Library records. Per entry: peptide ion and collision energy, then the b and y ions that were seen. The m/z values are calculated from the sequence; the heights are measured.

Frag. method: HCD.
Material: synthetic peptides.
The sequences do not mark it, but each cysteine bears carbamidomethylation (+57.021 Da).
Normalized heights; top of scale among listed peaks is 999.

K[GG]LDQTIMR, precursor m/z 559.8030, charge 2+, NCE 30
175.119;110 = y(1)
306.159;130 = y(2)
356.229;130 = b(2)
419.243;80 = y(3)
471.256;80 = b(3)
520.291;150 = y(4)
599.315;30 = b(4)
648.350;220 = y(5)
700.362;20 = b(5)
763.377;999 = y(6)
813.446;30 = b(6)
876.461;330 = y(7)
944.487;20 = b(7)

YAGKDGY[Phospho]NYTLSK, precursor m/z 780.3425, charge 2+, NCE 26
147.113;70 = y(1)
234.145;340 = y(2)
235.108;70 = b(2)
292.129;30 = b(3)
347.229;150 = y(3)
420.224;130 = b(4)
448.277;110 = y(4)
535.251;200 = b(5)
556.708;10 = b(9)^2
592.273;30 = b(6)
607.232;50 = b(10)^2
611.340;30 = y(5)
634.782;160 = y(10)^2
663.292;999 = y(11)^2
698.811;350 = y(12)^2
707.290;40 = b(12)^2
725.383;60 = y(6)
835.302;50 = b(7)
949.345;50 = b(8)
968.412;30 = y(7)
1025.434;270 = y(8)
1112.408;70 = b(9)
1140.461;430 = y(9)
1213.456;80 = b(10)
1325.577;70 = y(11)
1326.540;190 = b(11)
1413.572;50 = b(12)

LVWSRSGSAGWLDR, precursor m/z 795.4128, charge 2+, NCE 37
175.119;999 = y(1)
213.160;125 = b(2)
290.146;42 = y(2)
642.372;42 = b(5)
646.331;125 = y(5)
689.337;42 = y(12)^2
861.421;166 = y(8)
944.495;42 = b(9)
948.453;375 = y(9)
1001.516;250 = b(10)
1187.596;166 = b(11)
1415.707;333 = b(13)

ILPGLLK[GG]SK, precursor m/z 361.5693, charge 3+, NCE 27
147.113;70 = y(1)
227.175;260 = b(2)
234.145;220 = y(2)
295.187;10 = y(4)^2
381.250;170 = b(4)
428.766;999 = y(7)^2
476.283;549 = y(3)
485.308;30 = y(8)^2
494.334;50 = b(5)
589.367;330 = y(4)
702.451;280 = y(5)
759.472;699 = y(6)

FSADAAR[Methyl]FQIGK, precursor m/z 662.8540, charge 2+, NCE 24
147.113;240 = y(1)
204.134;999 = y(2)
235.108;130 = b(2)
317.218;460 = y(3)
421.172;80 = b(4)
445.277;70 = y(4)
452.772;679 = y(8)^2
504.749;110 = b(9)^2
510.285;80 = y(9)^2
545.804;440 = y(10)^2
561.291;140 = b(10)^2
589.320;370 = y(11)^2
592.345;80 = y(5)
762.462;70 = y(6)
833.499;200 = y(7)
904.536;310 = y(8)
1008.490;759 = b(9)
1019.563;210 = y(9)
1121.574;939 = b(10)
1178.595;430 = b(11)

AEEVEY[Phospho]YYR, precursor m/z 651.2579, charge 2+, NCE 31
175.119;150 = y(1)
201.087;899 = b(2)
330.130;470 = b(3)
338.182;150 = y(2)
429.198;40 = b(4)
437.163;90 = y(5)^2
486.697;90 = y(6)^2
501.246;200 = y(3)
558.241;10 = b(5)
744.275;509 = y(4)
873.318;999 = y(5)
972.386;749 = y(6)
1101.429;280 = y(7)
1230.471;10 = y(8)

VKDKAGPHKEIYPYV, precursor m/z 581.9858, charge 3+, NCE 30
118.086;330 = y(1)
228.171;85 = b(2)
281.150;276 = y(2)
343.198;53 = b(3)
378.202;425 = y(3)
417.235;21 = b(8)^2
456.247;117 = y(7)^2
471.293;32 = b(4)
541.266;43 = y(4)
542.330;21 = b(5)
545.804;74 = b(10)^2
573.303;43 = y(9)^2
599.351;32 = b(6)
602.346;181 = b(11)^2
683.878;999 = b(12)^2
732.404;308 = b(13)^2
758.893;159 = y(13)^2
813.936;553 = b(14)^2
822.941;96 = y(14)^2
833.463;53 = b(8)
1366.748;21 = b(12)

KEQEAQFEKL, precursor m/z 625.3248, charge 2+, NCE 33
132.102;32 = y(1)
258.145;258 = b(2)
260.197;999 = y(2)
293.645;32 = b(5)^2
386.203;161 = b(3)
389.239;161 = y(3)
515.246;193 = b(4)
536.308;258 = y(4)
586.283;290 = b(5)
664.366;97 = y(5)
714.342;516 = b(6)
735.404;258 = y(6)
861.410;451 = b(7)
864.446;193 = y(7)
990.453;838 = b(8)
992.505;290 = y(8)
1118.548;32 = b(9)
1121.547;451 = y(9)

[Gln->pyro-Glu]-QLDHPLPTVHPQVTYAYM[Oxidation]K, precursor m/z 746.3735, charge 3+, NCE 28
147.113;250 = y(1)
225.123;10 = b(2)
294.148;320 = y(2)
340.150;10 = b(3)
457.212;120 = y(3)
477.209;999 = b(4)
528.249;60 = y(4)
558.773;869 = y(9)^2
561.291;370 = b(10)^2
574.262;40 = b(5)
609.817;20 = b(11)^2
627.303;150 = y(10)^2
673.846;150 = b(12)^2
676.837;10 = y(11)^2
687.346;320 = b(6)
691.312;50 = y(5)
723.380;160 = b(13)^2
727.361;20 = y(12)^2
773.904;120 = b(14)^2
775.887;400 = y(13)^2
792.360;120 = y(6)
832.429;70 = y(14)^2
855.436;150 = b(15)^2
880.956;629 = y(15)^2
885.446;40 = b(8)
890.954;509 = b(16)^2
949.485;20 = y(16)^2
972.486;190 = b(17)^2
984.515;260 = b(9)
1019.487;40 = y(8)
1046.004;60 = b(18)^2
1116.539;280 = y(9)
1121.574;340 = b(10)
1253.598;30 = y(10)
1550.767;10 = y(13)

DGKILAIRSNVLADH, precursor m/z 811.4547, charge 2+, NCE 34
156.077;999 = y(1)
271.104;400 = y(2)
301.151;140 = b(3)
342.141;180 = y(3)
414.235;260 = b(4)
455.225;90 = y(4)
527.319;40 = b(5)
534.812;40 = b(10)^2
554.293;20 = y(5)
584.346;30 = b(11)^2
598.356;60 = b(6)
733.920;50 = b(14)^2
753.941;80 = y(14)^2
867.541;50 = b(8)
911.469;50 = y(8)
1024.553;60 = y(9)
1068.616;50 = b(10)
1095.591;160 = y(10)
1167.684;120 = b(11)
1208.675;200 = y(11)
1280.769;130 = b(12)
1321.759;70 = y(12)
1351.806;260 = b(13)
1466.833;380 = b(14)

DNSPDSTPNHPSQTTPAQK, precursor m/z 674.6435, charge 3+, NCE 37
147.113;150 = y(1)
230.077;999 = b(2)
275.171;170 = y(2)
317.109;170 = b(3)
346.208;100 = y(3)
443.261;839 = y(4)
479.254;130 = y(9)^2
544.309;90 = y(5)
547.783;100 = y(10)^2
604.805;40 = y(11)^2
645.357;130 = y(6)
653.331;410 = y(12)^2
703.855;90 = y(13)^2
747.371;140 = y(14)^2
773.415;50 = y(7)
804.884;160 = y(15)^2
853.411;150 = y(16)^2
860.447;140 = y(8)
896.927;20 = y(17)^2
957.500;709 = y(9)
1094.559;70 = y(10)
1305.655;90 = y(12)

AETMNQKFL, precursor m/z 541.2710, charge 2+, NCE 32
132.102;290 = y(1)
201.087;999 = b(2)
268.166;20 = y(4)^2
279.170;310 = y(2)
302.135;420 = b(3)
390.707;30 = y(6)^2
402.189;20 = b(7)^2
407.265;370 = y(3)
441.231;20 = y(7)^2
535.324;110 = y(4)
547.218;50 = b(5)
649.367;380 = y(5)
675.277;100 = b(6)
780.407;180 = y(6)
881.455;320 = y(7)
950.440;120 = b(8)